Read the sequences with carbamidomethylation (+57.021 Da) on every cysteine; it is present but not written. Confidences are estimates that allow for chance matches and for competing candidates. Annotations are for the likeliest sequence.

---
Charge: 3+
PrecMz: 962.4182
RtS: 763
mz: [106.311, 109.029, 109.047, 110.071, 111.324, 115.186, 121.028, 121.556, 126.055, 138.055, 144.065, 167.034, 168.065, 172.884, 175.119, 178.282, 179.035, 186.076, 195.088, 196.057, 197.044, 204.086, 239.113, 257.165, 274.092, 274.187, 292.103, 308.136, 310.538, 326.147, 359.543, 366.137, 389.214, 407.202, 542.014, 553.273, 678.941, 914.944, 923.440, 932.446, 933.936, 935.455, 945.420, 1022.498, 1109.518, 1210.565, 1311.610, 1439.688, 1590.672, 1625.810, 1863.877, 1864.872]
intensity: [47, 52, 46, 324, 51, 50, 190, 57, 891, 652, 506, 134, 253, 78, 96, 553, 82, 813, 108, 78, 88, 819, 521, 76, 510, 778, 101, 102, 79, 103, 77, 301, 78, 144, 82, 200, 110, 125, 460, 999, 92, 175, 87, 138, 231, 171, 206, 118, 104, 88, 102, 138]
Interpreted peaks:
175.119	y1+
274.187	y2+
389.214	y3+
935.455	y9+
1022.498	y10+
1109.518	y11+
1210.565	y12+
1311.610	y13+
1439.688	y14+
239.113	b2+
326.147	b3+
553.273	b5+
257.165	y2-NH3+
308.136	b3-H2O+
407.202	b4-H2O+
138.055	oxonium HexNAc fragment
144.065	oxonium HexNAc fragment
168.065	oxonium HexNAc-2H2O
186.076	oxonium HexNAc-H2O
204.086	oxonium HexNAc
274.092	oxonium NeuAc-H2O
292.103	oxonium NeuAc
366.137	oxonium HexHexNAc
932.446	Y0++
1863.877	Y0+
110.071	H immonium
1864.872	Y0+ M+1
Possible peptides: {"HTSVQTTSSGSGPFTDVR with O-linked sugar of composition HexNAc2Hex2NeuAc1 (+1021.360 Da); the site is not settled": "90%"}
Neutral mass: 2884.233 Da

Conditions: The biological source of the sample is Homo sapiens. The study asks how leader and follower cell subpopulations, isolated from a collectively invading cancer cell population by image-guided selection (SaGA), communicate during cooperative invasion. Conditioned media from the two subpopulations were compared by label-free proteomics to define differences in their secreted proteins. Recorded for this sample: material: conditioned medium; strain: leader subpopulation. Digestion: trypsin. The mass spectrometer used was Thermo Orbitrap Fusion Lumos Tribrid, with HCD as the fragmentation method.